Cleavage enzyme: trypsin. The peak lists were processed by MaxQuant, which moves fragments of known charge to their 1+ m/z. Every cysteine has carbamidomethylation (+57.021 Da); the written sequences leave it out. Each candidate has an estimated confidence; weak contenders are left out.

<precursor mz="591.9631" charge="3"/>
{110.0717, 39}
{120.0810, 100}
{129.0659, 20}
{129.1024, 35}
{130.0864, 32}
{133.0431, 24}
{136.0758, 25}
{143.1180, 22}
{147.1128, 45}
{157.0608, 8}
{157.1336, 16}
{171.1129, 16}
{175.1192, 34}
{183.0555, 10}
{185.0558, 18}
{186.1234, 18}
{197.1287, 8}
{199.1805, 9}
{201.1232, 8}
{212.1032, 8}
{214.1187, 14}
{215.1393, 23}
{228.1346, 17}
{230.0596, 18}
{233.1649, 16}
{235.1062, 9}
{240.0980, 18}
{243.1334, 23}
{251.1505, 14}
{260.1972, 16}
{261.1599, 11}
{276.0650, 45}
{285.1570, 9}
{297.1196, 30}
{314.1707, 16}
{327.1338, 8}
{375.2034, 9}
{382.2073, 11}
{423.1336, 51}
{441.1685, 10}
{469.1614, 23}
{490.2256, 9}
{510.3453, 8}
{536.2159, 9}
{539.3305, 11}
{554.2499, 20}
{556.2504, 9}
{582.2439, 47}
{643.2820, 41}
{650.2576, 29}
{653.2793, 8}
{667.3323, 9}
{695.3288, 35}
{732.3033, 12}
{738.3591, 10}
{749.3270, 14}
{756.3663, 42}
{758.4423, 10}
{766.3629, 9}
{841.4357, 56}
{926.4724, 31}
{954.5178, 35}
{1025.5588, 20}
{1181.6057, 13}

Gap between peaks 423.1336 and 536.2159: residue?
The separation is 113.0823, consistent with leucine or isoleucine (L/I) at residue mass 113.0841.

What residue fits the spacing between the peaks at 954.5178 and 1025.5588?
It works out to 71.0410, which fits alanine (A) (residue mass 71.0371).

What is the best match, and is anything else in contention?
CDFLNVAIGNCHIIK 0.99

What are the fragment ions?
ion	m/z
imm(F)	120.0810
y7	841.4357
b3	423.1336
b2	276.0650
y1	147.1128
imm(H)	110.0717
y1-H2O	129.1024
y8	954.5178
y1-NH3	130.0864
b5	650.2576
a1	133.0431
internal-GNCH	469.1614
y9	1025.5588
y2	260.1972
b6	749.3270
b6-NH3	732.3033
internal-FLN	375.2034
internal-NVA	285.1570
b4	536.2159
y4	510.3453

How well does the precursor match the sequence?
Since the calculated m/z is 591.9640, the error works out to -1.5 ppm.

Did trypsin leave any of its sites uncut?
Count: 0.